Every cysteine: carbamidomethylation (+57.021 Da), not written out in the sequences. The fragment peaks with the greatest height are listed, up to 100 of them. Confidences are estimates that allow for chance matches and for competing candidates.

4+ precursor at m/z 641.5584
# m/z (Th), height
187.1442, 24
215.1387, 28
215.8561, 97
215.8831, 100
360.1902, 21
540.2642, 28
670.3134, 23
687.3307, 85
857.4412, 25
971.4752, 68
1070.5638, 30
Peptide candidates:
* LTYPNGDVYEGHFVNGIFNGHGR - 90%
Formula: C116H163N33O34; Calculated monoisotopic mass: 2562.2040 Da; Precursor error: +0.2 ppm; Matched intensity: 63%; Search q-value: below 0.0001; Species: Streptococcus mutans; Neutral mass: 2562.204 Da; Residues the ladder does not order: L1-T2, Y3-F13, G16-I17, N19-R23
Ions assigned:
ion	m/z
a2+	187.1442
b2+	215.1387
b3-H2O+	360.1902
y5+	540.2642
y6-NH3+	670.3134
y6+	687.3307
y8+	857.4412
y9+	971.4752
y10+	1070.5638

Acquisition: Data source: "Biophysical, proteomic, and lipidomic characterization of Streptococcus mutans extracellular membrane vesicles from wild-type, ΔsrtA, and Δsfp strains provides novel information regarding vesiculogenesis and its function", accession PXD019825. The sample was taken from Streptococcus mutans serotype C. Experimental condition: material: cytoplasmic membrane; medium: Terleckyj defined medium; genotype: sfp deletion. The protein sample was treated with trypsin for digestion. MS instrument: Q Exactive HF.